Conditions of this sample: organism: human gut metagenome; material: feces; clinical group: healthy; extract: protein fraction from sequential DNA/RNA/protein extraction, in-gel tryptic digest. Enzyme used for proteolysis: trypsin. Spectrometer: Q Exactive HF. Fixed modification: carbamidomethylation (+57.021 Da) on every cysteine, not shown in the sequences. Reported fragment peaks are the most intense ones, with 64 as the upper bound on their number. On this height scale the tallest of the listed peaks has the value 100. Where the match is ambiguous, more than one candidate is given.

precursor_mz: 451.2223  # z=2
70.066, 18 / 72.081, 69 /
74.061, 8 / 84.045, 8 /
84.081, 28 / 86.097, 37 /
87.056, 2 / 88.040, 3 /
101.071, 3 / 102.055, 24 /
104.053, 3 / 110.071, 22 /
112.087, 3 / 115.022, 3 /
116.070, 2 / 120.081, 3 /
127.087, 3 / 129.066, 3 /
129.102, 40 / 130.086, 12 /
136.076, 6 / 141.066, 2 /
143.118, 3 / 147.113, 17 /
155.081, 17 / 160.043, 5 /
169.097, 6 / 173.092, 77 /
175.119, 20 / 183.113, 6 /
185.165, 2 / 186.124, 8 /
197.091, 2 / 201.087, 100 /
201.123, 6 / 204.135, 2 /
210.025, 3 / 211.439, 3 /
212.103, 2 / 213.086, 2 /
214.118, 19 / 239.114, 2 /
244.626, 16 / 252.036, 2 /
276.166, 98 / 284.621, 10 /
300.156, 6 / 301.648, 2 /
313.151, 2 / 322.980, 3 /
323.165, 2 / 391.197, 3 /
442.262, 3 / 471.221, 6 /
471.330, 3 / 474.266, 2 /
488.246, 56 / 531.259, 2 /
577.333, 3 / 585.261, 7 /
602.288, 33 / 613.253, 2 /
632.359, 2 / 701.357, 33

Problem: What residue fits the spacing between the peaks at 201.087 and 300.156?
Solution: Observed difference: 99.069. Matching residue: valine (V). Residue mass: 99.068.

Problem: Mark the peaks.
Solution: 175.119 = y1, 276.166 = y2, 391.197 = y3, 488.246 = y4, 244.626 = y4^2, 602.288 = y5, 301.648 = y5^2, 701.357 = y6, 201.087 = b2, 300.156 = b3, 471.221 = y4-NH3, 585.261 = y5-NH3, 173.092 = a2, 186.124 = internal VN-CO, 212.103 = internal NP, 213.086 = internal PD, 214.118 = internal VN, 70.066 = P immonium, 72.081 = V immonium, 74.061 = T immonium, 84.045 = E-H2O immonium, 87.056 = N immonium, 88.040 = D immonium, 102.055 = E immonium, 112.087 = R-NH3 immonium

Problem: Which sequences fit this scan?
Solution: AEVNPDTR (almost certain)

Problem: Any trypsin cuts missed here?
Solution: None present.

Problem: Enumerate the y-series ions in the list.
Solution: y1, y2, y3, y4, y5 and y6.

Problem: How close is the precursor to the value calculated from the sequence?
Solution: Theory gives m/z 451.2223; the error is then -0.1 ppm.

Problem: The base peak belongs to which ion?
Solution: The peak at m/z 201.087 is b2: the first 2 residues (AE), charge 1+.